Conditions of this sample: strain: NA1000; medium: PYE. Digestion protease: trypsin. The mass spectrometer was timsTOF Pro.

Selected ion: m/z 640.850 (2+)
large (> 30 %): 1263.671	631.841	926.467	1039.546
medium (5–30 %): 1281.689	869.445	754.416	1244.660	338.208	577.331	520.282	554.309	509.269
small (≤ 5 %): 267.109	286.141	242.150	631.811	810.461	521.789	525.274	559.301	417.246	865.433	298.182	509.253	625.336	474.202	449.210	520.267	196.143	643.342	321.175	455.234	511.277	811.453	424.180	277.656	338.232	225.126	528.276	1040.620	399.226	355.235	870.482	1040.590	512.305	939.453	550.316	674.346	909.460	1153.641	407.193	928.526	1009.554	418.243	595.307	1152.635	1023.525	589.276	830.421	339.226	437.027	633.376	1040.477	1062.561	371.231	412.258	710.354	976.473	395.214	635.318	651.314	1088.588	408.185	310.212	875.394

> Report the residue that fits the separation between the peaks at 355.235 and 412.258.
For a gap of 57.023, the match is glycine (G), with residue mass 57.021.

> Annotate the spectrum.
[(225.126, "b2-NH3"), (242.150, "b2"), (267.109, "HE internal"), (286.141, "LGD internal"), (321.175, "y5++"), (338.208, "b3-NH3"), (355.235, "b3"), (399.226, "LLGD internal"), (412.258, "b4"), (417.246, "y3"), (509.269, "b5-H2O"), (511.277, "y9-H2O++"), (520.282, "y9++"), (554.309, "y4"), (631.841, "p-H2O++"), (754.416, "y6"), (869.445, "y7"), (909.460, "y8-NH3"), (926.467, "y8"), (976.473, "b9-NH3"), (1039.546, "y9"), (1088.588, "b10-H2O"), (1152.635, "y10"), (1153.641, "y10 isotope")]

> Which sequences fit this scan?
QLLGDISHELR (99%)

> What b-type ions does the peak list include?
b2, b3 and b4.